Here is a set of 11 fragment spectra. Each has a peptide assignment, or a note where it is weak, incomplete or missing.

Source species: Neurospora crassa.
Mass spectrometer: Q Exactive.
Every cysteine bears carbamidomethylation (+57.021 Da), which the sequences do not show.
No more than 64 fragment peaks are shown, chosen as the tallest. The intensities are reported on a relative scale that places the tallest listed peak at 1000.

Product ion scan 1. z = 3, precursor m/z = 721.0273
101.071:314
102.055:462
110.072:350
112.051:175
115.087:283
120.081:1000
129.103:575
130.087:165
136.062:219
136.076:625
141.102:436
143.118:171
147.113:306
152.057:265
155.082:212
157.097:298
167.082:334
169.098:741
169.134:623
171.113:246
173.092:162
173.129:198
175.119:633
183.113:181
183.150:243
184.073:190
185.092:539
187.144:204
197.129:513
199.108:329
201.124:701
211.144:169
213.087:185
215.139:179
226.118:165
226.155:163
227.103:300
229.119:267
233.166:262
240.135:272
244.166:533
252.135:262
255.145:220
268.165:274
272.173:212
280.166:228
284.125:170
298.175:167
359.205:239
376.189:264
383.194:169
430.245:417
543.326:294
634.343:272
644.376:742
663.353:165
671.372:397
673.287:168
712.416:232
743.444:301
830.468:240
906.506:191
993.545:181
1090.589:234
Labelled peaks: 644.38 [y6]; 175.12 [y1]; 136.08 [imm. Y]; 185.09 [b2]; 430.25 [y4]; 110.07 [imm. H]; 167.08 [b2-H2O]; 743.44 [y7]; 157.10 [a2]; 543.33 [y5]; 359.21 [y3]; 1090.59 [y10]; 280.17 [b3-H2O]; 255.15 [y2-NH3]; 272.17 [y2]; 906.51 [y8]; 993.55 [y9]; 298.18 [b3]
Best candidate: SPLHS(ph)PLTASPSYVTLASPR - 50%; SPLHSPLTAS(ph)PSYVTLASPR - 20%; S(ph)PLHSPLTASPSYVTLASPR - 20%; SPLHSPLT(ph)ASPSYVTLASPR - 5%
Same sequence; the site is what is uncertain.
Precursor neutral mass: 2160.060 Da

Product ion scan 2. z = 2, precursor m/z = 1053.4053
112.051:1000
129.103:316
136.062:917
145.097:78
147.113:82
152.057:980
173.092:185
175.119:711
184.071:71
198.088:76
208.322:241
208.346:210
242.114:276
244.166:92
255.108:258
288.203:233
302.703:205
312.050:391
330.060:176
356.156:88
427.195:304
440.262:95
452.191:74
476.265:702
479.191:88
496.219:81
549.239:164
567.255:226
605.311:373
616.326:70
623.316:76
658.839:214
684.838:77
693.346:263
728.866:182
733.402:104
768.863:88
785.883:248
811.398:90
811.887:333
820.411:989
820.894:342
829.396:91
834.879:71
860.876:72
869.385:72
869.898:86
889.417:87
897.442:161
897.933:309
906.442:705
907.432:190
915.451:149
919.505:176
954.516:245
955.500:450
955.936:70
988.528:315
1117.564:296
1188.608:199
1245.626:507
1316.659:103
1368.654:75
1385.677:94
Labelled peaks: 175.12 [y1]; 476.27 [y4]; 1245.63 [y12-H3PO4]; 605.31 [y5]; 988.53 [y9-H3PO4]; 427.20 [b5-H3PO4]; 1117.56 [y10-H3PO4]; 242.11 [b3-H3PO4]; 288.20 [y2]; 658.84 [y13-H3PO4^2]; 1188.61 [y11-H3PO4]; 173.09 [b2]; 919.51 [y8]; 733.40 [y6]; 1316.66 [y13-H3PO4]; 356.16 [b4-H3PO4]; 145.10 [a2]; 623.32 [y12-H3PO4^2]; 834.88 [y16-H3PO4^2]
Best candidate: TAS(ph)NAS(ph)AGAES(ph)VSKEGMIR - 95%
Bonds covered: 7 of 18
Precursor neutral mass: 2104.796 Da
Order taken from the database: T1-A2, S3-S11, V12-S13, G16-M17

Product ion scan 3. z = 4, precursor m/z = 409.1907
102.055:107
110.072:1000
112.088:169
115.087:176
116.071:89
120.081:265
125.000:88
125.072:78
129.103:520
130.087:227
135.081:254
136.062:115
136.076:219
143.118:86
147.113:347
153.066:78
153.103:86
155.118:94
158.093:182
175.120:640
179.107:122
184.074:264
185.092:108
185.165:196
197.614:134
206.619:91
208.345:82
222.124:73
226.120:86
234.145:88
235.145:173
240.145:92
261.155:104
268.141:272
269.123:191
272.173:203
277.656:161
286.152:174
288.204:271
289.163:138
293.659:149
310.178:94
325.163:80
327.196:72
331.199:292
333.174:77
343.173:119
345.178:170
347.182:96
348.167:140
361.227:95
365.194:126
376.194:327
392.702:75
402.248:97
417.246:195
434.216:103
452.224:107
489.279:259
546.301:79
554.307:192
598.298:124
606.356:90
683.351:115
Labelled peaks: no assignments
Best candidate: unassigned
Precursor neutral mass: 1632.734 Da

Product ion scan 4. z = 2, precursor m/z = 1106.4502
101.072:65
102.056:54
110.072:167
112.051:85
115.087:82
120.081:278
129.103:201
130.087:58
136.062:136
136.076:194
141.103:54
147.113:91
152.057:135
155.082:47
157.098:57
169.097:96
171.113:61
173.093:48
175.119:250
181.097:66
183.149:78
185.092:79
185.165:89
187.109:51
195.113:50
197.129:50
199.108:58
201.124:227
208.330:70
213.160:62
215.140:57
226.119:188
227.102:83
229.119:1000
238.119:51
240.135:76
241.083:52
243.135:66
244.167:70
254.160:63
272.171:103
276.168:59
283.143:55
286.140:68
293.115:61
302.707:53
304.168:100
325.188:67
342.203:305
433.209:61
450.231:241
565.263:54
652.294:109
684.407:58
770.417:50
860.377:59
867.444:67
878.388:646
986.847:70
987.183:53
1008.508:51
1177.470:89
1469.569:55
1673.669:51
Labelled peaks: 229.12 [b2]; 878.39 [y8]; 342.20 [b3]; 120.08 [imm. F]; 175.12 [y1]; 450.23 [y4]; 201.12 [a2]; 129.10 [internal VG-CO]; 136.08 [imm. Y]; 652.29 [y6]; 304.17 [internal VGF]; 1177.47 [y11-H3PO4]; 185.17 [internal IV-CO]; 227.10 [internal PE]; 243.14 [internal EI]; 213.16 [internal IV]; 293.12 [internal YE]; 433.21 [y4-NH3]; 276.17 [y2]; 860.38 [y8-H2O]; 199.11 [internal PE-CO]; 157.10 [internal VG]; 215.14 [internal EI-CO]; 1469.57 [y13-H3PO4]; 102.06 [imm. E]; 565.26 [y5]; 1673.67 [y15-H3PO4]
Best candidate: VEIVGFYEDS(ph)DPESDSSTR - 99%
Bonds covered: 8 of 18
Precursor neutral mass: 2210.886 Da
Order taken from the database: V1-E2, V4-D11, P12-E13

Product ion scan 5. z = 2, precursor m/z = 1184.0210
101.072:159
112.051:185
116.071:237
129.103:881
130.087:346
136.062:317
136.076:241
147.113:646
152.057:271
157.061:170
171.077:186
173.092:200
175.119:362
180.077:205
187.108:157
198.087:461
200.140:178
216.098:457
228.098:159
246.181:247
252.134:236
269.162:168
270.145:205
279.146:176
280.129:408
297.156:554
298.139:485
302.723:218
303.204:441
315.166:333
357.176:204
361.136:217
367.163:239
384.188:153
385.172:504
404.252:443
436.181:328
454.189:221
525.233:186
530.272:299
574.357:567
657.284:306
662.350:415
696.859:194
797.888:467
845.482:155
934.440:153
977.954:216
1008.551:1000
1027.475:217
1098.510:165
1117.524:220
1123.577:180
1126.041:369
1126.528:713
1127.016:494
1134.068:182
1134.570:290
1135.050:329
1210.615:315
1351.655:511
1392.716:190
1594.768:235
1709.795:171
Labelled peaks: 1008.55 [y9]; 129.10 [y1-H2O]; 147.11 [y1]; 574.36 [y6]; 297.16 [b3-H2O]; 385.17 [b4-NH3]; 298.14 [b3-NH3]; 797.89 [y15-H3PO4^2]; 198.09 [b2-H2O]; 216.10 [b2]; 404.25 [y4]; 303.20 [y3]; 662.35 [y12^2]; 130.09 [y1-NH3]; 315.17 [b3]; 1210.62 [y11]; 657.28 [b7-H2O]; 246.18 [y2]; 136.08 [imm. Y]; 1594.77 [y15-H3PO4]; 361.14 [internal SSAD]; 977.95 [y19-H3PO4^2]; 696.86 [y13-H3PO4^2]; 1392.72 [y13-H3PO4]; 1123.58 [y10]; 1709.80 [y16-H3PO4]; 101.07 [a1]; 187.11 [internal SV]; 845.48 [y8]; 934.44 [y18-H3PO4^2]; 384.19 [b4-H2O]
Best candidate: QSVSSADSDS(ph)LSDYRDGLTGVK - 90%; QSVSSADSDSLS(ph)DYRDGLTGVK - 5%
Same sequence; the site is what is uncertain.
Bonds covered: 12 of 21
Precursor neutral mass: 2366.027 Da
Order taken from the database: Q1-S2, S4-S10, R15-D16, G17-L18

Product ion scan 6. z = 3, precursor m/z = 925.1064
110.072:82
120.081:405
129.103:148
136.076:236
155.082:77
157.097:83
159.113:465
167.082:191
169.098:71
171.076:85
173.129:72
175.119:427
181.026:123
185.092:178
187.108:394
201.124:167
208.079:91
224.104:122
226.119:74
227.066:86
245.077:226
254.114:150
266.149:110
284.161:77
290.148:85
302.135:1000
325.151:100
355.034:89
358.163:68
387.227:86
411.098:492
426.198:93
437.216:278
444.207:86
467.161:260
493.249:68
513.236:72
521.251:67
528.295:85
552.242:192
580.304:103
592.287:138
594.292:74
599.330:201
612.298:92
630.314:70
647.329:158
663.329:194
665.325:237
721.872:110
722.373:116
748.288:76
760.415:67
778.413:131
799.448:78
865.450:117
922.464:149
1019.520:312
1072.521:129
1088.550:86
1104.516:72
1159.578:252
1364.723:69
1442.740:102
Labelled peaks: no assignments
Best candidate: not identified
Precursor neutral mass: 2772.297 Da

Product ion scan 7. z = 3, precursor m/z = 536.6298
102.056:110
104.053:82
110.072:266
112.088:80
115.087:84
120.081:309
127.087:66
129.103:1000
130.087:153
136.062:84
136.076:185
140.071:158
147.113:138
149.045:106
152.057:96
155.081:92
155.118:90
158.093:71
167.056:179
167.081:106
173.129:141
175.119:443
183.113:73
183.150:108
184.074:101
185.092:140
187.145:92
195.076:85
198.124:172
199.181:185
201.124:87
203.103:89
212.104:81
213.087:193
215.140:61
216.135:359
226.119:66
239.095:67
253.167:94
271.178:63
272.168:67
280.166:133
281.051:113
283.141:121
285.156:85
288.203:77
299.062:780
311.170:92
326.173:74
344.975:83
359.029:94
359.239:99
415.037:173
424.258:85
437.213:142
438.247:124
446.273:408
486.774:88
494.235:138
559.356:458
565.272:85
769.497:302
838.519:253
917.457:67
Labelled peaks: 559.36 [y5]; 175.12 [y1]; 446.27 [y4]; 769.50 [y7]; 838.52 [y8-H3PO4]; 213.09 [b2-H2O]; 102.06 [a1]; 359.24 [y3]; 203.10 [a2]; 112.09 [imm. R-NH3]; 288.20 [y2]; 326.17 [b3-H2O]; 158.09 [y1-NH3]; 271.18 [y2-NH3]
Best candidate: ETLISKS(ph)PILSALR - 85%; ETLIS(ph)KSPILSALR - 5%; ET(ph)LISKSPILSALR - 5%
Same sequence; the site is what is uncertain.
Bonds covered: 6 of 13
Precursor neutral mass: 1606.868 Da
Order taken from the database: E1-S7, P8-I9

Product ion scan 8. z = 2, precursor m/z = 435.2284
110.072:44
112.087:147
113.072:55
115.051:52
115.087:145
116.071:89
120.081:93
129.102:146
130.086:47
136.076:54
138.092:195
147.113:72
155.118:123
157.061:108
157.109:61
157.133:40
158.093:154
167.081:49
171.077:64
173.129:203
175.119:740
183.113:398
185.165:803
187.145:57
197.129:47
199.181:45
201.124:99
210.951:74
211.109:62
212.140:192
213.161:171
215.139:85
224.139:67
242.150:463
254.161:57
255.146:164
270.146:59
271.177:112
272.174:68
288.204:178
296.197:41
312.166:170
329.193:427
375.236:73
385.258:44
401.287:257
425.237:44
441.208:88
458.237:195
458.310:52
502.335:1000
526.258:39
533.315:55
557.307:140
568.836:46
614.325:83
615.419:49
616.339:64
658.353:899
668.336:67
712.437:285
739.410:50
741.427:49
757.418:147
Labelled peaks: 502.34 [y4]; 175.12 [y1]; 401.29 [y3]; 288.20 [y2]; 158.09 [y1-NH3]; 112.09 [imm. R-NH3]; 271.18 [y2-NH3]; 157.06 [b2-H3PO4]; 157.11 [y1-H2O]; 270.15 [b3-H3PO4]; 615.42 [y5]
Best candidate: SS(ph)ITLIR - 60%; S(ph)SITLIR - 40%
Same sequence; the site is what is uncertain.
Precursor neutral mass: 868.442 Da

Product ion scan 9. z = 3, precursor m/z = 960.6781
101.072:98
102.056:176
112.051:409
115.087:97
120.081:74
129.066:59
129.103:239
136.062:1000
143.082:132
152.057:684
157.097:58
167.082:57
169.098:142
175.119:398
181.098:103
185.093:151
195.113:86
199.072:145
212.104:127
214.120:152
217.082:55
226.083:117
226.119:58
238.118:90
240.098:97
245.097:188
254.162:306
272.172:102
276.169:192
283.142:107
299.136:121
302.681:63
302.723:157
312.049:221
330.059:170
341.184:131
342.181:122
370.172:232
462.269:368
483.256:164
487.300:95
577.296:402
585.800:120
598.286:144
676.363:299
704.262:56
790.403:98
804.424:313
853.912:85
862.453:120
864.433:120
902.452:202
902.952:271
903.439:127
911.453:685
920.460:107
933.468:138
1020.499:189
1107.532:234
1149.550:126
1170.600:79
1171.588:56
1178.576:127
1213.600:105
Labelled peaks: 577.30 [y5]; 175.12 [y1]; 462.27 [y4]; 804.42 [y7]; 676.36 [y6]; 1107.53 [y10]; 370.17 [b4]; 276.17 [y2]; 1020.50 [y9]; 102.06 [imm. E]; 483.26 [b5]; 185.09 [b2]; 598.29 [b6]; 933.47 [y8]; 1178.58 [y11]; 342.18 [a4]; 299.14 [b3]; 283.14 [internal PNA]; 101.07 [imm. Q]; 157.10 [a2]; 167.08 [b2-H2O]
Best candidate: SPNALDGS(ph)DDS(ph)GS(ph)EEASSEQVDSVTR via the M+1 peak - 98%
Bonds covered: 15 of 25
Precursor neutral mass: 2879.012 Da (M+1 peak)
Order taken from the database: S1-P2, G7-E15, S23-V24

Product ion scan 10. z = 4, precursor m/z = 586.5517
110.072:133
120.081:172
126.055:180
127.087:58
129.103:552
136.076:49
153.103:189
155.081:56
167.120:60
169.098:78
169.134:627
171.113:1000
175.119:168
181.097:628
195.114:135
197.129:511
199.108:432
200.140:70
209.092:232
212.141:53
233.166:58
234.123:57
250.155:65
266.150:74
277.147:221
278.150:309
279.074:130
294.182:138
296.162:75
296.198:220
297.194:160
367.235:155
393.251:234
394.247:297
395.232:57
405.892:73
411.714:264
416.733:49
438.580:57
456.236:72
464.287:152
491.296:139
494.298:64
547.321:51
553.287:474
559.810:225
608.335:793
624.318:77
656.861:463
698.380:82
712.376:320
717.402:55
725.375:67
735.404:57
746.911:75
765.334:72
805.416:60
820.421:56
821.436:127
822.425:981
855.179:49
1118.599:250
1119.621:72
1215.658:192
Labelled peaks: 171.11 [a2]; 822.43 [y8]; 608.34 [y12^2]; 181.10 [b2-H2O]; 169.13 [internal PV-CO]; 197.13 [internal PV]; 553.29 [y5]; 656.86 [y13^2]; 199.11 [b2]; 278.15 [b3-H2O]; 394.25 [internal PPAK]; 411.71 [y8^2]; 1118.60 [y11]; 393.25 [internal PPVV]; 559.81 [y11^2]; 277.15 [y5^2]; 296.20 [internal PVV]; 1215.66 [y12]; 175.12 [y1]; 297.19 [internal PAK]; 367.24 [a4]; 464.29 [internal PPVVA]; 491.30 [internal PPPAK]; 294.18 [internal PPV]; 195.11 [internal PP]; 110.07 [imm. H]; 279.07 [internal PT(ph)]; 698.38 [y14-H3PO4^2]; 169.10 [internal PA]; 624.32 [y6]; 296.16 [b3]; 746.91 [y15-H3PO4^2]; 266.15 [internal PPA]; 405.89 [y12^3]; 456.24 [y4]; 200.14 [internal AK]; 725.38 [y7]; 494.30 [b5]; 167.12 [internal PP-CO]; 395.23 [b4]; 735.40 [b8-H2O]; 547.32 [b6-H2O]
Best candidate: TPPVVASTPT(ph)PPPAKPTAPSHGR - 80%; TPPVVAST(ph)PTPPPAKPTAPSHGR - 10%; TPPVVAS(ph)TPTPPPAKPTAPSHGR - 5%
Same sequence; the site is what is uncertain.
Precursor neutral mass: 2342.178 Da

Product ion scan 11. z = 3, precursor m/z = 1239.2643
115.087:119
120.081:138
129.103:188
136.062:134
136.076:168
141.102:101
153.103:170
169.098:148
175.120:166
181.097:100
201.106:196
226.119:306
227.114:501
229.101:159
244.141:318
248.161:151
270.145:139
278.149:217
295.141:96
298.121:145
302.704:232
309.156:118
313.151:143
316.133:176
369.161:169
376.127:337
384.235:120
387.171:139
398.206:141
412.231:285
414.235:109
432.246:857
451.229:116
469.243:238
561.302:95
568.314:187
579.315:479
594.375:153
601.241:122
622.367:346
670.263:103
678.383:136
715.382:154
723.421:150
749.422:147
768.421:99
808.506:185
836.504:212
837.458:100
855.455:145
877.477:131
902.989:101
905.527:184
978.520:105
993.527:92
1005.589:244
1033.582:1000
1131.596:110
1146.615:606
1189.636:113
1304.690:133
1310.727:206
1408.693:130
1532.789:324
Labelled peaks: no assignments
Best candidate: unassigned
Precursor neutral mass: 3714.771 Da